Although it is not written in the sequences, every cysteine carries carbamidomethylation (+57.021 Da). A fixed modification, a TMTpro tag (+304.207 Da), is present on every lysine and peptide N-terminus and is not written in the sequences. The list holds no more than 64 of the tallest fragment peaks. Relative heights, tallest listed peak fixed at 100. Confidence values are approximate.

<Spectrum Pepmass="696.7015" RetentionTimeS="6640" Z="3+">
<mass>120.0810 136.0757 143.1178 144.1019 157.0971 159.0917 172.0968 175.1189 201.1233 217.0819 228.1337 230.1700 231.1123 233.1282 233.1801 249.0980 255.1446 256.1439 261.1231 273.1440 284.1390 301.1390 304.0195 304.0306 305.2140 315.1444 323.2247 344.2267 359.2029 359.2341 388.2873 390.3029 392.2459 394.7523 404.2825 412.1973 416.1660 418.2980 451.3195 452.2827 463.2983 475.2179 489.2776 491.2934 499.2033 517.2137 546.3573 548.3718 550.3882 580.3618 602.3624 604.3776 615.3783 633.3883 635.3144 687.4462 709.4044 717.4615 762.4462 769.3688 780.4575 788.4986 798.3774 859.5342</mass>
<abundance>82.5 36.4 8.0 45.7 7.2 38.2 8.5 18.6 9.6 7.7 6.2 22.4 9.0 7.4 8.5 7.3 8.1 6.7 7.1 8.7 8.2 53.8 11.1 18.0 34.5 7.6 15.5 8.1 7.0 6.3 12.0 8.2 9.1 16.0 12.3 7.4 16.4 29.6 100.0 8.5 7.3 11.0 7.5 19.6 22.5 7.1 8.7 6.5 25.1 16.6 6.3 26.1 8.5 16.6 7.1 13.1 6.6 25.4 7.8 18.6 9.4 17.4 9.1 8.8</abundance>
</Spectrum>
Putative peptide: IQSFPWQVYFESPR [near certain, 99%]
Mods: only the fixed ones
Theoretical neutral mass: 2087.0801 Da
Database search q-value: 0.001
Protein: Complement C1s subcomponent (C1s, Q6P6T1)
Protein positions: 446-459
Observed mass: 2087.083 Da
Stretches of unproven order: P5-V8, F10-E11, S12-P13
Fragment assignments: 175.1189 y1 +R, 359.2029 y3 +SP, 635.3144 y5 +FE, 798.3774 y6 +Y, 418.2980 b1 +I, 546.3573 b2 +Q, 633.3883 b3 +S, 780.4575 b4 +F, 255.1446 y2-NH3, 615.3783 b3-H2O, 762.4462 b4-H2O, 390.3029 a1, 412.1973 internal PWQ, 120.0810 imm(F), 136.0757 imm(Y), 159.0917 imm(W), 305.2140 whole tag

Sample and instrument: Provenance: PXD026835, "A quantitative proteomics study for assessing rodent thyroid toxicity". The sample originates from Rattus norvegicus. Sample conditions: strain: Wistar (RjHan:WI), male; material: liver; fraction: 1. The protein sample was treated with trypsin for digestion. The spectra come from Q Exactive HF, and fragmentation was by HCD.